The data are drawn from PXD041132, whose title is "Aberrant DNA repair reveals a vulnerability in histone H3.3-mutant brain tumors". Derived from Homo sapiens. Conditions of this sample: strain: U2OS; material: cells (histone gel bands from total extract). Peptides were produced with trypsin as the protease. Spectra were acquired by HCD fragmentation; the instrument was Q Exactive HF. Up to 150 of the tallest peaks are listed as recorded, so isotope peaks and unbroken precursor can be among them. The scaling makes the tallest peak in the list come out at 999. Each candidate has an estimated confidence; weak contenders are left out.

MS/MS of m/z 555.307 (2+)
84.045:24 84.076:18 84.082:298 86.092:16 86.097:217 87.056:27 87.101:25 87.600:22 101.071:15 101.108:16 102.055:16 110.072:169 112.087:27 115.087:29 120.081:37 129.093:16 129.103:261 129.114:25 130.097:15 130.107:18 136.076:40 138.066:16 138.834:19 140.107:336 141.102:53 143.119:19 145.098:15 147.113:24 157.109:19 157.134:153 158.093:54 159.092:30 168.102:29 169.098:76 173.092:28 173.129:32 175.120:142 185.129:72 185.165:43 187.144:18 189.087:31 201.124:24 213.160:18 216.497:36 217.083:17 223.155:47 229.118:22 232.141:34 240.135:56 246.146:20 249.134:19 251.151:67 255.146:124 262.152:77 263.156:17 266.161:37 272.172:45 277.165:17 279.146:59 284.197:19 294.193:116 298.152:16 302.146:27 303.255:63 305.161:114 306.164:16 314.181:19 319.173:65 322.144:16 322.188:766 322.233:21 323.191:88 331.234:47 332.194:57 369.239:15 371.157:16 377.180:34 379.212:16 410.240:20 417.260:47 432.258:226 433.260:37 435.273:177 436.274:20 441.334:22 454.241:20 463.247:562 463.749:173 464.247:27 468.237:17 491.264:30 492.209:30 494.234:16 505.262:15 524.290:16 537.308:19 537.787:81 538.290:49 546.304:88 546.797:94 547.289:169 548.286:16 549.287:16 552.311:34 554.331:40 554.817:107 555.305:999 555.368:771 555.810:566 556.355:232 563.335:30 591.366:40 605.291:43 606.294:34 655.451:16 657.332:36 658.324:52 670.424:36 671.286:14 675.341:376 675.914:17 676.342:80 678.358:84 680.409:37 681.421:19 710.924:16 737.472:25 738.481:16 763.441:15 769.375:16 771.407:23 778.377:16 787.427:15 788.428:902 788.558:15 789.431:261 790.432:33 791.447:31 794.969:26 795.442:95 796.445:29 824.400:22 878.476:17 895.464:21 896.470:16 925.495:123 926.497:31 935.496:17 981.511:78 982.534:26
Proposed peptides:
  K[Propionyl]HLQDLSGR (60%)
  [Propionyl]-KHLQDLSGR (30%)
Organism: Homo sapiens
Observed mass: 1108.599 Da
Fragment ions, assuming the first: 175.120 y1 +R | 232.141 y2 +G | 319.173 y3 +S | 432.258 y4 +L | 547.289 y5 +D | 675.341 y6 +Q | 788.428 y7 +L | 925.495 y8 +H | 463.247 y8^2 | 322.188 b2 +K[Propionyl]H | 435.273 b3 +L | 563.335 b4 +Q | 678.358 b5 +D | 791.447 b6 +L | 878.476 b7 +S | 935.496 b8 +G | 157.109 y1-H2O | 158.093 y1-NH3 | 302.146 y3-NH3 | 657.332 y6-H2O | 658.324 y6-NH3 | 771.407 y7-NH3 | 454.241 y8-H2O^2 | 305.161 b2-NH3 | 417.260 b3-H2O | 157.134 a1 | 294.193 a2 | 546.304 precursor-H2O^2 | 546.797 precursor-NH3^2 | 555.305 precursor^2 | 173.129 int. LS-CO | 201.124 int. LS | 223.155 int. HL-CO | 229.118 int. DL | 251.151 int. HL | 379.212 int. HLQ | 494.234 int. HLQD | 84.045 Imm-Q-NH3 | 86.097 Imm-L/I | 101.071 Imm-Q | 110.072 Imm-H | 112.087 Imm-R-NH3 | 129.114 Imm-R | 87.101 Imm-L/I+i | 306.164 b2-NH3+i | 323.191 b2+i | 433.260 y4+i | 436.274 b3+i | 463.749 y8^2+i | 464.247 y8^2+2i | 555.810 precursor^2+i | 676.342 y6+i | 789.431 y7+i | 790.432 y7+2i | 926.497 y8+i